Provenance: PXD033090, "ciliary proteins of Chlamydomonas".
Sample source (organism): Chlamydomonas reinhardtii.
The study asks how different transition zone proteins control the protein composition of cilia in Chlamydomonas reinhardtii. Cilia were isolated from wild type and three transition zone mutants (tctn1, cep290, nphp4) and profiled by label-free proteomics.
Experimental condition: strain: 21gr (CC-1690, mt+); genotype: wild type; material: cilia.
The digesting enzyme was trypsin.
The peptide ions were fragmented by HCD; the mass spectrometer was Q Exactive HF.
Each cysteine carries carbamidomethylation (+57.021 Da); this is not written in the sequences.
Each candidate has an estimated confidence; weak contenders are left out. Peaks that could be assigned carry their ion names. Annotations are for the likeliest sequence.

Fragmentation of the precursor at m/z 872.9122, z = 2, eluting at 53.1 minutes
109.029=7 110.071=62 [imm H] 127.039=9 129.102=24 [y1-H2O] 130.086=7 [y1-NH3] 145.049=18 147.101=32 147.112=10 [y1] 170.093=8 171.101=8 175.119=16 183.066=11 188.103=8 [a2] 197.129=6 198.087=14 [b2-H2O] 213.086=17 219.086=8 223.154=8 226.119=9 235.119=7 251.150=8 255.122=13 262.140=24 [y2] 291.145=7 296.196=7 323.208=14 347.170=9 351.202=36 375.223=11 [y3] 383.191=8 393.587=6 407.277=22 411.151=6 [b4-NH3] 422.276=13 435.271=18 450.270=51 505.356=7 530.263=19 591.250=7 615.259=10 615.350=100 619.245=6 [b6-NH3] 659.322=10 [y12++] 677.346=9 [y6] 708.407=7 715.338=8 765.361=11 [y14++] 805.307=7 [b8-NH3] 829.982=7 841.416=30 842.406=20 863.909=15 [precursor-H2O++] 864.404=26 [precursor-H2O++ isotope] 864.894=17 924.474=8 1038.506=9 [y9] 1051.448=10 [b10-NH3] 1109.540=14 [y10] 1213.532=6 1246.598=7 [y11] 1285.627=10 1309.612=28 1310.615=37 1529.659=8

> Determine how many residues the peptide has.
Residue count: 16.

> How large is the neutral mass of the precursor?
With 1.00728 as the proton mass, (m/z − 1.00728) × 2 = 1743.810 Da.

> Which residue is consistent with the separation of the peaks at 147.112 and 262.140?
The interval measures 115.028 and matches aspartate (D), residue mass 115.027.

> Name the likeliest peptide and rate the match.
QSPDAHADFVNSTLDK [99%]

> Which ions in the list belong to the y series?
y1, y2, y3, y6, y9, y10, y11, y12 and y14.

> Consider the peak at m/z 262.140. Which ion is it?
The peak at m/z 262.140 is assigned to y2, which represents the last 2 residues (DK), charge 1+.

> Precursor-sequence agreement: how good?
The error is +2.0 ppm, given a calculated m/z of 872.9105.